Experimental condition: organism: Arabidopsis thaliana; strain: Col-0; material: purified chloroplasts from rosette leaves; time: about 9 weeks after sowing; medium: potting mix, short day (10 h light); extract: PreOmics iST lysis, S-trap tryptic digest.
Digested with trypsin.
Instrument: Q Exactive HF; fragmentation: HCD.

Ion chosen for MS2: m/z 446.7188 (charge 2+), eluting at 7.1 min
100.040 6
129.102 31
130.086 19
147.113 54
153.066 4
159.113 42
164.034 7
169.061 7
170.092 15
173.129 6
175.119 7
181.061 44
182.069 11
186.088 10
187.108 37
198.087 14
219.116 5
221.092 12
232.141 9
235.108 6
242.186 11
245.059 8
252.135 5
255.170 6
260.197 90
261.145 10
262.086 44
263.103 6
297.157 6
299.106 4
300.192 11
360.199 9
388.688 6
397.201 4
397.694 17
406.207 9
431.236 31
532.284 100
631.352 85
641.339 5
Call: NM[+15.9949]VTAQGR
P(correct): 0.99
Molecular formula: C34H61N13O13S | Calculated monoisotopic mass: 891.4233 Da | Error: -0.2 ppm | Explained intensity: 38% | Cleavages seen: 6 of 7 | Precursor neutral mass: 891.423 Da | Residues whose order the peaks leave open: N1-M2
Annotation:
175.119 y1
232.141 y2
360.199 y3
431.236 y4
532.284 y5
631.352 y6
262.086 b2
198.087 b2-CH4SO
245.059 b2-NH3
297.157 b3-CH4SO